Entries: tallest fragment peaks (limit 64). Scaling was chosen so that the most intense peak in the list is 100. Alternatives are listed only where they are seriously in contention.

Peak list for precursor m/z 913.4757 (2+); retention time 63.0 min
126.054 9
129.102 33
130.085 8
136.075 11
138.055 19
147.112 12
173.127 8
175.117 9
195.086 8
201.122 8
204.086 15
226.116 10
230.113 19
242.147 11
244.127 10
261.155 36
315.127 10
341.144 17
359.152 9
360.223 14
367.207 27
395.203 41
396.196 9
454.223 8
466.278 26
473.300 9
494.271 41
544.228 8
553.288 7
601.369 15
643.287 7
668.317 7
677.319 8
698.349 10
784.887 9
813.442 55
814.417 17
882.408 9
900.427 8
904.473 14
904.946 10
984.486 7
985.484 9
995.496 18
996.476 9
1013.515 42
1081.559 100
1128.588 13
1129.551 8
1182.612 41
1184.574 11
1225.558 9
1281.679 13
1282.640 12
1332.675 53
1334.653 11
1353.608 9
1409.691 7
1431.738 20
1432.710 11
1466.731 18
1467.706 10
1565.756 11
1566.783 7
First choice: LSGHVGFDSLPDQLVNK [0.99]
Elemental formula: C81H128N22O26; Calculated monoisotopic mass: 1824.9370 Da; Error: -0.1 ppm; Explained intensity: 57%; Bond coverage: 11 of 16; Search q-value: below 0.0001; Protein match: Septin (A0A7M7Q455); Location: 20-36; Protein's organism: Nasonia vitripennis; Order not fixed by the main ion series: L1-S2, G3-H4, G6-F7, D8-S9, P11-D12
Identified fragments:
126.054 9 ?
129.102 33 y1-H2O
130.085 8 y1-NH3
136.075 11 ?
138.055 19 ?
147.112 12 y1
173.127 8 a2
175.117 9 ?
195.086 8 internal-GH
201.122 8 b2
204.086 15 ?
226.116 10 ?
230.113 19 ?
242.147 11 internal-QL
244.127 10 y2-NH3
261.155 36 y2
315.127 10 ?
341.144 17 internal-PDQ
359.152 9 ?
360.223 14 y3
367.207 27 a4
395.203 41 b4
396.196 9 ?
454.223 8 ?
466.278 26 a5
473.300 9 y4
494.271 41 b5
544.228 8 ?
553.288 7 ?
601.369 15 y5
643.287 7 ?
668.317 7 b13-H2O²⁺
677.319 8 b13²⁺
698.349 10 b7
784.887 9 ?
813.442 55 y7
814.417 17 ?
882.408 9 b9-H2O
900.427 8 b9
904.473 14 precursor-H2O²⁺
904.946 10 precursor-NH3²⁺
984.486 7 ?
985.484 9 ?
995.496 18 b10-H2O
996.476 9 ?
1013.515 42 b10
1081.559 100 ?
1128.588 13 y10
1129.551 8 ?
1182.612 41 ?
1184.574 11 ?
1225.558 9 ?
1281.679 13 ?
1282.640 12 ?
1332.675 53 y12
1334.653 11 ?
1353.608 9 ?
1409.691 7 ?
1431.738 20 y13
1432.710 11 ?
1466.731 18 b14
1467.706 10 ?
1565.756 11 ?
1566.783 7 ?

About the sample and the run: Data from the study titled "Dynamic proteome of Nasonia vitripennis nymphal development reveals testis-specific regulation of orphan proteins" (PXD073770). Sample origin: Nasonia vitripennis. Digestion of the proteins employed trypsin. Spectra from Q Exactive HF.